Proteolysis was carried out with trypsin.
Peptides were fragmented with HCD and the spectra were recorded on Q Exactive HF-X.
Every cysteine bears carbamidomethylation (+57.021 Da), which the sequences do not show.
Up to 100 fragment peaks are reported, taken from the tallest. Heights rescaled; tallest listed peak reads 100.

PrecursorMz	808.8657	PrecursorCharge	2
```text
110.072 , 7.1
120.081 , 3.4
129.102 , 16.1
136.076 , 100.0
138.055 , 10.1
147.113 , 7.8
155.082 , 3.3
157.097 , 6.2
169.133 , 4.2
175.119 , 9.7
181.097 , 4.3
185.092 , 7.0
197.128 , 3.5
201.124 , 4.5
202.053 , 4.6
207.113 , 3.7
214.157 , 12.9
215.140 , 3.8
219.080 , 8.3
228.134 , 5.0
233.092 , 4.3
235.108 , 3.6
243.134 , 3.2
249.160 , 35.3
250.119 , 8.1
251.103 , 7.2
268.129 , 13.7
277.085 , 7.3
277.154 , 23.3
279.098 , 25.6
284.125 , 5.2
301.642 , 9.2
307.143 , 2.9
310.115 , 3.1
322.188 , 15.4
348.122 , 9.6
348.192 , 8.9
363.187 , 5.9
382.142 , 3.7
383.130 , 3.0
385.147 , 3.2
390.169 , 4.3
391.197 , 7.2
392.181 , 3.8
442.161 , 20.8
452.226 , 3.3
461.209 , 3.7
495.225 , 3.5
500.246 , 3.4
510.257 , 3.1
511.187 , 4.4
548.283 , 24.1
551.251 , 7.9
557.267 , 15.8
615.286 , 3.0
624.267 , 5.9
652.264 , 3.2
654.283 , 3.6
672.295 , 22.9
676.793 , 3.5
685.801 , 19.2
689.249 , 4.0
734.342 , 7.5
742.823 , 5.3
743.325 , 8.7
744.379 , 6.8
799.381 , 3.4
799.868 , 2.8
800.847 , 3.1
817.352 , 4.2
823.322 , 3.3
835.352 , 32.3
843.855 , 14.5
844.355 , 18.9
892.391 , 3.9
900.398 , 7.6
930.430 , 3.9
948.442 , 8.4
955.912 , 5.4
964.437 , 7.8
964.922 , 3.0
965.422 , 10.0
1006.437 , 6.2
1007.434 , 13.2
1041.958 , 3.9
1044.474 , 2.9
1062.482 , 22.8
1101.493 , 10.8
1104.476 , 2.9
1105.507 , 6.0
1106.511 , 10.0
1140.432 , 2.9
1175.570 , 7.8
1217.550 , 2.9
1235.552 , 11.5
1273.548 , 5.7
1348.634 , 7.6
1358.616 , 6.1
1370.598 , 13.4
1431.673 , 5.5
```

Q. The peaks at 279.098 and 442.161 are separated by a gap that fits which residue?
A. The interval measures 163.063 and matches tyrosine (Y), residue mass 163.063.

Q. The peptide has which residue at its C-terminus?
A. Lysine (K).

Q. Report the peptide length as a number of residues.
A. 13 residues in total.

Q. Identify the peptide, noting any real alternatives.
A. YDYLNIYN[Deamidated]GHSEK - 99%

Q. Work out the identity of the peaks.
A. y1 at 147.113 | y3 at 363.187 | y4 at 500.246 | y5 at 557.267 | y6 at 672.295 | y7 at 835.352 | y8 at 948.442 | y9 at 1062.482 | y10 at 1175.570 | b2 at 279.098 | b3 at 442.161 | y1-H2O at 129.102 | y6-H2O at 654.283 | y7-H2O at 817.352 | y8-H2O at 930.430 | y9-H2O at 1044.474 | b5-NH3 at 652.264 | a2 at 251.103 | N[Deamidated]GH internal at 310.115 | YLN internal at 391.197 | DYL internal at 392.181 | immonium H at 110.072 | immonium Y at 136.076